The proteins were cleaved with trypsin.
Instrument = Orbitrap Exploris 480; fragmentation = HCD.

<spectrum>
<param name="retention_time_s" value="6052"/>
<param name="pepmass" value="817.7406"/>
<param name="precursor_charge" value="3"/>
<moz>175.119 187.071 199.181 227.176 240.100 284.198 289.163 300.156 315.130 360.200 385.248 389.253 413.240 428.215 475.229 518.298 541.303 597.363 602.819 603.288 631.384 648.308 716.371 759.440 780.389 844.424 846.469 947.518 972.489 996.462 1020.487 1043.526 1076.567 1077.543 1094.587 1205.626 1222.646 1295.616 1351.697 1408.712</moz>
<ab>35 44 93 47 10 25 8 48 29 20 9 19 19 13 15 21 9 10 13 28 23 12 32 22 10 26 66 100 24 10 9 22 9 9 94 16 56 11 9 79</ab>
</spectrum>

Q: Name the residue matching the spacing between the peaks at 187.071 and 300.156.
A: Peak-to-peak difference 113.085; matches leucine or isoleucine (L/I), residue mass 113.084.

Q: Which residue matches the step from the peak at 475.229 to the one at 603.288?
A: The gap is 128.059, which matches glutamine (Q), residue mass 128.059.

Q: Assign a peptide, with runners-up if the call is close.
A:
1. DALLM(ox)AQQHAAELAQQLQDANR (confidence 99%)

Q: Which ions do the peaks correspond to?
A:
ion	m/z
y1+	175.119
y2+	289.163
y3+	360.200
y4+	475.229
y5+	603.288
y6+	716.371
y7+	844.424
y8+	972.489
y9+	1043.526
b2+	187.071
b3+	300.156
b4+	413.240
b12+	1295.616
b12++	648.308
a4+	385.248
QDA internal	315.130
LQDA internal	428.215
Probably mixed in: LLGEQFTSQLETLR/2 at m/z 817.94, with b2+ 227.176, b3+ 284.198, y3+ 389.253, y4+ 518.298, b5+ 541.303, y5+ 631.384, y6+ 759.440, y7+ 846.469, y8+ 947.518, y9+ 1094.587, y10+ 1222.646, y11+ 1351.697, y12+ 1408.712